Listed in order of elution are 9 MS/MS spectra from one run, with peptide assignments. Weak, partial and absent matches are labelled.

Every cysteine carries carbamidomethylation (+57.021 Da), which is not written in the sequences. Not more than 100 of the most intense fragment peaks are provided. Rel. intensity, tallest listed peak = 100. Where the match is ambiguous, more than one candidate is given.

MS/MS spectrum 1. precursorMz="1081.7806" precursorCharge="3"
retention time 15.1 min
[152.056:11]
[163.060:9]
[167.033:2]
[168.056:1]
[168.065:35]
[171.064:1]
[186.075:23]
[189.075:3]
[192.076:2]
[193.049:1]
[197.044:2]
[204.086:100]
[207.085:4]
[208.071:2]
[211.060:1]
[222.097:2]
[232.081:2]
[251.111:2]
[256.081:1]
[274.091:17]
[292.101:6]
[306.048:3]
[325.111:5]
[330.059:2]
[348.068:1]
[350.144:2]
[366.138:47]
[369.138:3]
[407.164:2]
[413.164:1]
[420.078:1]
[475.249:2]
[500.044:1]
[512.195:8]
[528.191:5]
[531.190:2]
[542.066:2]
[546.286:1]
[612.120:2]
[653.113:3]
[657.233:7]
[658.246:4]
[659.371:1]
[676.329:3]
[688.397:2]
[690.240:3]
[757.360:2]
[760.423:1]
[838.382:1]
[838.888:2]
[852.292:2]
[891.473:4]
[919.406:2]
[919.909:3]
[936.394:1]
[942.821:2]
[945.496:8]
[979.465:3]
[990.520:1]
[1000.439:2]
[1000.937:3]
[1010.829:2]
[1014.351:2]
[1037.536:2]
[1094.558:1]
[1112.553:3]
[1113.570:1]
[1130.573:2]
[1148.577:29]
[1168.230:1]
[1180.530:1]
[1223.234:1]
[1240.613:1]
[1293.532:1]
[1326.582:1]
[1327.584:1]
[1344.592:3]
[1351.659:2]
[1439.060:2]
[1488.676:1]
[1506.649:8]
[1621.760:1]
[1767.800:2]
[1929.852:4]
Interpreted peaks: 475.249 [y4], 546.286 [y5], 659.371 [y6], 760.423 [y7], 168.065 [ox HexNAc-2H2O], 186.075 [ox HexNAc-H2O], 204.086 [ox HexNAc], 366.138 [ox HexHexNAc], 512.195 [ox HexHexNAcFuc], 528.191 [ox Hex2HexNAc], 676.329 [Y2++], 757.360 [Y3++], 838.382 [Y4++], 919.406 [Y5++], 945.496 [Y0], 1148.577 [Y1], 1351.659 [Y2], 838.888 [Y4++ M+1], 919.909 [Y5++ M+1]
Shortlist:
- NATLAEQAK carrying about 2296 Da of N-glycan of unsettled composition, taking the precursor as the M+2 isotope peak (prob. 0.90)

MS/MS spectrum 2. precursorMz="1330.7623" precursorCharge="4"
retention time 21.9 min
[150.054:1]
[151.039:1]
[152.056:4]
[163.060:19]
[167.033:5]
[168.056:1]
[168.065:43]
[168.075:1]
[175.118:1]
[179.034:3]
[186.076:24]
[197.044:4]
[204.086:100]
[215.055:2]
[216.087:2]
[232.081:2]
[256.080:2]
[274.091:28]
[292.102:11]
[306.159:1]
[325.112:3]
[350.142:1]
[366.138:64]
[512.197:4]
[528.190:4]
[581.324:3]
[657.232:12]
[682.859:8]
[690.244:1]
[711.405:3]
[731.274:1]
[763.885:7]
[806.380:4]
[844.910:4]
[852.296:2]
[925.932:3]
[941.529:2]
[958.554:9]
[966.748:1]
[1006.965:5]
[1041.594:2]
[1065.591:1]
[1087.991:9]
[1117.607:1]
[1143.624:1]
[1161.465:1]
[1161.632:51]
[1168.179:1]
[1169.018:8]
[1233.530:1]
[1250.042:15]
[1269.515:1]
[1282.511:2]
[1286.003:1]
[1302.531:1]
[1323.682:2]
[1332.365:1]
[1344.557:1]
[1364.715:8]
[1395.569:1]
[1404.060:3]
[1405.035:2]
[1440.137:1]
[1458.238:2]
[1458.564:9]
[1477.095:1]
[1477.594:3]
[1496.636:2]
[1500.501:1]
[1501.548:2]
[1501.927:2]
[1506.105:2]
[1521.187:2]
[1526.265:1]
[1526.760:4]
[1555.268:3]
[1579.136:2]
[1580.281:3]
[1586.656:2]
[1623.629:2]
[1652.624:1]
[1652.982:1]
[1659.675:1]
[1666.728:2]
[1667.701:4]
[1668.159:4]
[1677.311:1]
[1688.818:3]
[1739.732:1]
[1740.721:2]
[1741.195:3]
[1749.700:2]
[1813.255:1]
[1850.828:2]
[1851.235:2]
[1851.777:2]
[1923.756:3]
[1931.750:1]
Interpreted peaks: 175.118 [y1], 306.159 [y2], 806.380 [y7], 1269.515 [y11], 1496.636 [y14], 1739.732 [y16], 168.065 [ox HexNAc-2H2O], 186.076 [ox HexNAc-H2O], 204.086 [ox HexNAc], 274.091 [ox NeuAc-H2O], 292.102 [ox NeuAc], 366.138 [ox HexHexNAc], 512.197 [ox HexHexNAcFuc], 528.190 [ox Hex2HexNAc], 657.232 [ox HexHexNAcNeuAc], 1302.531 [Y0++], 1404.060 [Y1++], 1477.095 [Y1+Fuc++], 1586.656 [Y3++], 1477.594 [Y1+Fuc++ M+1], 1740.721 [y16 M+1]
Shortlist:
- HSN[+2715.9626]CTHQQDAGVTCSDGSNLEMR (prob. 0.90)

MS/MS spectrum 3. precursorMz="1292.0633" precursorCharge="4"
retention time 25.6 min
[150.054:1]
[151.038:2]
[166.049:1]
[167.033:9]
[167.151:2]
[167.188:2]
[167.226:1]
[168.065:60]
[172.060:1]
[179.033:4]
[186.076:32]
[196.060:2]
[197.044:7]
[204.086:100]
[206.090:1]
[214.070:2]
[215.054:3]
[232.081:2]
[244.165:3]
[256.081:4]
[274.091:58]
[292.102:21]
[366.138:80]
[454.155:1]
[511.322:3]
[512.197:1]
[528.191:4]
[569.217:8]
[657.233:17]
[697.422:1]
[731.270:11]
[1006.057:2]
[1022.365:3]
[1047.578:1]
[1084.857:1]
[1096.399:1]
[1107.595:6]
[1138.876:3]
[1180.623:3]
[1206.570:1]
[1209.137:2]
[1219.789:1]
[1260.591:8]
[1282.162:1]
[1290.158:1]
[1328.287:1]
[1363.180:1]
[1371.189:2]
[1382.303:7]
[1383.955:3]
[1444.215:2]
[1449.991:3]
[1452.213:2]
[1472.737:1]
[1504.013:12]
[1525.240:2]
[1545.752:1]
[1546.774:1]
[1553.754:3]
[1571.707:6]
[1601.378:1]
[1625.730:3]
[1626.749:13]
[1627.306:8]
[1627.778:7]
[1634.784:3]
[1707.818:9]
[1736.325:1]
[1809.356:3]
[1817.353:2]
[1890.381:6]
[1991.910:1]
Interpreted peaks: no assignments
Shortlist: unidentified

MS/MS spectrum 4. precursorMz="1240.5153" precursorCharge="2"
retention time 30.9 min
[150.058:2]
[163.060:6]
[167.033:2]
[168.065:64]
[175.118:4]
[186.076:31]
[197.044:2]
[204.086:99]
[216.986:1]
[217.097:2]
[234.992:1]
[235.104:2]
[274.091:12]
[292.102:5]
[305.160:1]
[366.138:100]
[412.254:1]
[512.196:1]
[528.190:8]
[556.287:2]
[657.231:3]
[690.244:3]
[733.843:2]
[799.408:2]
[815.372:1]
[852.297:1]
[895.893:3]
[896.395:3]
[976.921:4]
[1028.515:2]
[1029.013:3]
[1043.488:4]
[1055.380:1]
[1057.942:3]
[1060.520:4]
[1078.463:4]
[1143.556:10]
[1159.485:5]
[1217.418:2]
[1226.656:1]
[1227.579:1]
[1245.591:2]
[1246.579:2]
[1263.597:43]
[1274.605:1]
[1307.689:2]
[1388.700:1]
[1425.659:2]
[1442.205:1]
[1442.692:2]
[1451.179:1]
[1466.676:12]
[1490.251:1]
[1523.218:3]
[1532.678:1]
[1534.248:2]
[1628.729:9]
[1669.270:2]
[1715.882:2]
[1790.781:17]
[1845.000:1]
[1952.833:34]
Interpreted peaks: 175.118 [y1], 556.287 [y4], 799.408 [y7], 305.160 [y2-NH3], 168.065 [ox HexNAc-2H2O], 186.076 [ox HexNAc-H2O], 204.086 [ox HexNAc], 366.138 [ox HexHexNAc], 528.190 [ox Hex2HexNAc], 733.843 [Y2++], 895.893 [Y4++], 976.921 [Y5++], 1060.520 [Y0], 1263.597 [Y1], 1466.676 [Y2], 1628.729 [Y3], 1790.781 [Y4], 1952.833 [Y5], 896.395 [Y4++ M+1]
Shortlist:
- FNGSVSFFR with an N-glycan of about 1420 Da, composition not settled (prob. 0.90)

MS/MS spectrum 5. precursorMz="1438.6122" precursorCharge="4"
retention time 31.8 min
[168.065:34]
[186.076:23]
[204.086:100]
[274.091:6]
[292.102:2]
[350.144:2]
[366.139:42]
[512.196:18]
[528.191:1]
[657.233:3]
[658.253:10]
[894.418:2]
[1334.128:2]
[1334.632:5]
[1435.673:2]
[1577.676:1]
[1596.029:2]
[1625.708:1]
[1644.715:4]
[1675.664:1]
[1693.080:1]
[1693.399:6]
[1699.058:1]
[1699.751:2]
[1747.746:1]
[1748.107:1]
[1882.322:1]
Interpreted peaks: no assignments
Shortlist: not identified

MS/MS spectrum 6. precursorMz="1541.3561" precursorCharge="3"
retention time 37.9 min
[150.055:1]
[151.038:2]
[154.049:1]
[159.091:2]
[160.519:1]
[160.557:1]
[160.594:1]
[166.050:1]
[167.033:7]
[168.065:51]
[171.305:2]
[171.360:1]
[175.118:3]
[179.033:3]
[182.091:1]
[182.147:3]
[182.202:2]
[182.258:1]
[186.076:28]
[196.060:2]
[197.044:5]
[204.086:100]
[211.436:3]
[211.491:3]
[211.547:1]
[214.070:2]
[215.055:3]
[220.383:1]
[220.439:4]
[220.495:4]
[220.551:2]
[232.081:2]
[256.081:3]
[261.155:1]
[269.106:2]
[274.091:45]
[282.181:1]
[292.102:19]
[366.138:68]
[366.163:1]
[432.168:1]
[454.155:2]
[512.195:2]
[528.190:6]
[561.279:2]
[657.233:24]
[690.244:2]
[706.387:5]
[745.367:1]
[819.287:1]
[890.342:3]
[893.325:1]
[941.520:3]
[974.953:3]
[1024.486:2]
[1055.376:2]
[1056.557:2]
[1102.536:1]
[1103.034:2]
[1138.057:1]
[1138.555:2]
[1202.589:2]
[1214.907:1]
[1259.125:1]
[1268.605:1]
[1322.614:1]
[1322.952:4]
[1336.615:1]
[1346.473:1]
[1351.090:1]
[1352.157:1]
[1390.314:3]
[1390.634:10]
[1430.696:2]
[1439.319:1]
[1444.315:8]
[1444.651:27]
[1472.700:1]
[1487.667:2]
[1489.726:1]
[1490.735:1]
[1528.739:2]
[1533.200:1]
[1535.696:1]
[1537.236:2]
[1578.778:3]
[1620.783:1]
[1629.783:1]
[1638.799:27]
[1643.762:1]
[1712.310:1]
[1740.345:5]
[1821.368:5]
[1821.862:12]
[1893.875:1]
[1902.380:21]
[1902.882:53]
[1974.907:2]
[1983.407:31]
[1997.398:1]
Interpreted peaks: 175.118 [y1], 706.387 [y6], 1489.726 [y13], 745.367 [y13++], 974.953 [y17++], 1024.486 [y18++], 1102.536 [y20++], 1138.057 [y21++], 1430.696 [y26++], 1056.557 [y9-NH3], 1472.700 [y13-NH3], 168.065 [ox HexNAc-2H2O], 186.076 [ox HexNAc-H2O], 204.086 [ox HexNAc], 274.091 [ox NeuAc-H2O], 292.102 [ox NeuAc], 366.138 [ox HexHexNAc], 528.190 [ox Hex2HexNAc], 657.233 [ox HexHexNAcNeuAc], 1322.614 [Y5+++], 1638.799 [Y1++], 1740.345 [Y2++], 1821.368 [Y3++], 1902.380 [Y4++], 1983.407 [Y5++], 159.091 [W immonium], 1103.034 [y20++ M+1], 1138.555 [y21++ M+1], 1322.952 [Y5+++ M+1], 1490.735 [y13 M+1], 1821.862 [Y3++ M+1], 1902.882 [Y4++ M+1]
Shortlist:
- VNGTWLQAGVVSWGEGCAQPNRPGIYTR with an N-glycan of about 1549 Da, composition not settled (prob. 0.90)

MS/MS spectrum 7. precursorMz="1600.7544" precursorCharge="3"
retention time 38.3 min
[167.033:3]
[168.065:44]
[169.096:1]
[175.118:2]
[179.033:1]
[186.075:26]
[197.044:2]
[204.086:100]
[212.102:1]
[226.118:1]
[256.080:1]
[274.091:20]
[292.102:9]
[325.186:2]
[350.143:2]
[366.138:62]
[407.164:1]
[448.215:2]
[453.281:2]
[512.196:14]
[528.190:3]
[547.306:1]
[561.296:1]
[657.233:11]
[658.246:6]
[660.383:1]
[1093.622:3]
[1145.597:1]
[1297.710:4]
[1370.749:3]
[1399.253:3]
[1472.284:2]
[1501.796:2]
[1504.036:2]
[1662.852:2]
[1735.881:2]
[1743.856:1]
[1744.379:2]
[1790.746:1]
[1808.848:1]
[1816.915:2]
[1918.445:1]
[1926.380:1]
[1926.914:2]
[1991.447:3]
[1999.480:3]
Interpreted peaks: no assignments
Shortlist: not identified

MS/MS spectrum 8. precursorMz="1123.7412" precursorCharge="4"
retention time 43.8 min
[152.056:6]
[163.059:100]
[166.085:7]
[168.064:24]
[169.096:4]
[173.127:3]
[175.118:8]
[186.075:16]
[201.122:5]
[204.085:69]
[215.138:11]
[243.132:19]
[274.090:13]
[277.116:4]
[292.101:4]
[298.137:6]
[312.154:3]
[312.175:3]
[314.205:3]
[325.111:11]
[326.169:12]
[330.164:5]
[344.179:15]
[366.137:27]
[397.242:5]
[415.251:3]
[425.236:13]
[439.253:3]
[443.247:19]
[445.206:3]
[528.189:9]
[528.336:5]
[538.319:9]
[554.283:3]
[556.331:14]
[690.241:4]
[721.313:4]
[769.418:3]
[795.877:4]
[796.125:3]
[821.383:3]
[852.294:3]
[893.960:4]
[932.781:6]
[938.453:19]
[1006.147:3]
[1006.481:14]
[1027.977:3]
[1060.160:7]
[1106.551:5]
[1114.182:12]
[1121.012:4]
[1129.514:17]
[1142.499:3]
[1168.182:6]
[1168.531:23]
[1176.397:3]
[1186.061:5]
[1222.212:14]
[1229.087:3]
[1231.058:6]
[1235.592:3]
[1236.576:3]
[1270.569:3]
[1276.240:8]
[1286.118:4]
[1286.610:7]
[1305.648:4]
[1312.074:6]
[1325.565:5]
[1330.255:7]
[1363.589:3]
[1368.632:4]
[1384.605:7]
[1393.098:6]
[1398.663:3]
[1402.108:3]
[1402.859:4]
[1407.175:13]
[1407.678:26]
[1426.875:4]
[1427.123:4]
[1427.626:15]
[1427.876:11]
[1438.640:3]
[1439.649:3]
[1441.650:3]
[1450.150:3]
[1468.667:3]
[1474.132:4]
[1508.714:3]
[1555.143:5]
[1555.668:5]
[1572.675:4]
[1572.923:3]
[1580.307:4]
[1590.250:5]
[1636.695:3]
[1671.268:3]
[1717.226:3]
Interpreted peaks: 175.118 [y1], 312.175 [y2], 1027.977 [y18++], 243.132 [b2], 344.179 [b3], 443.247 [b4], 556.331 [b5], 326.169 [b3-H2O], 425.236 [b4-H2O], 538.319 [b5-H2O], 215.138 [a2], 415.251 [a4], 528.336 [a5], 168.064 [ox HexNAc-2H2O], 186.075 [ox HexNAc-H2O], 204.085 [ox HexNAc], 274.090 [ox NeuAc-H2O], 292.101 [ox NeuAc], 366.137 [ox HexHexNAc], 528.189 [ox Hex2HexNAc], 938.453 [Y1+++], 1006.147 [Y2+++], 1060.160 [Y3+++], 1114.182 [Y4+++], 1305.648 [Y0++], 1407.175 [Y1++], 1508.714 [Y2++], 169.096 [internal PA], 173.127 [internal TV-CO], 201.122 [internal TV], 277.116 [internal EF], 298.137 [internal PAE], 312.154 [internal ETV-H2O], 314.205 [internal TVL], 330.164 [internal ETV], 445.206 [internal PAEF], 721.313 [internal PAEFFE], 1407.678 [Y1++ M+1]
Shortlist:
- IETVLPAEFFEVLSSSQNGSYHR carrying about 1882 Da of N-glycan of unsettled composition (prob. 0.90)

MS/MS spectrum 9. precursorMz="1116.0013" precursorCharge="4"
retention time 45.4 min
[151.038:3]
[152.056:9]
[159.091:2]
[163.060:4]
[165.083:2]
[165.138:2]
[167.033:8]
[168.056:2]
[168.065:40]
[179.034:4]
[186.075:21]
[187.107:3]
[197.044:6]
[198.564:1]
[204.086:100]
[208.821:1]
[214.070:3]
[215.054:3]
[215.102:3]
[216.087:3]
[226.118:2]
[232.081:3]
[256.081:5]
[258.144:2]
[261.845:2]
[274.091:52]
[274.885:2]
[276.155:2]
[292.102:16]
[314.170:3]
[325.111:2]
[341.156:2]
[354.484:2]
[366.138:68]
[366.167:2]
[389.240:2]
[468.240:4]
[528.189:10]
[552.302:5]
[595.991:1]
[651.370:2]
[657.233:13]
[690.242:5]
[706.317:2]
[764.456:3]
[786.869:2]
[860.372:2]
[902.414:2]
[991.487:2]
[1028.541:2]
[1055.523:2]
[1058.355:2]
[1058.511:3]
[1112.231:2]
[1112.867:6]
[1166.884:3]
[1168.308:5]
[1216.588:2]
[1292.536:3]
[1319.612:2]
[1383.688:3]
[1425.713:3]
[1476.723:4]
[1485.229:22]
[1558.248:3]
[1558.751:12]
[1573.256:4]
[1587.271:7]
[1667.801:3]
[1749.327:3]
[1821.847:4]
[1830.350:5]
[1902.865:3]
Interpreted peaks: 276.155 [y2], 389.240 [y3], 552.302 [y4], 651.370 [y5], 764.456 [y6], 215.102 [b2], 314.170 [b3], 860.372 [b9], 1216.588 [b12], 1058.511 [b20++], 258.144 [y2-H2O], 468.240 [b5-H2O], 187.107 [a2], 168.065 [ox HexNAc-2H2O], 186.075 [ox HexNAc-H2O], 204.086 [ox HexNAc], 274.091 [ox NeuAc-H2O], 292.102 [ox NeuAc], 366.138 [ox HexHexNAc], 528.189 [ox Hex2HexNAc], 657.233 [ox HexHexNAcNeuAc], 1383.688 [Y0++], 1485.229 [Y1++], 1558.248 [Y1+Fuc++], 1667.801 [Y3++]
Shortlist:
- DVVTAAGDMLKDN[+1694.6027]ATEEEILVYLEK (prob. 0.90)

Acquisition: Proteolysis: trypsin. Dissociation method: HCD.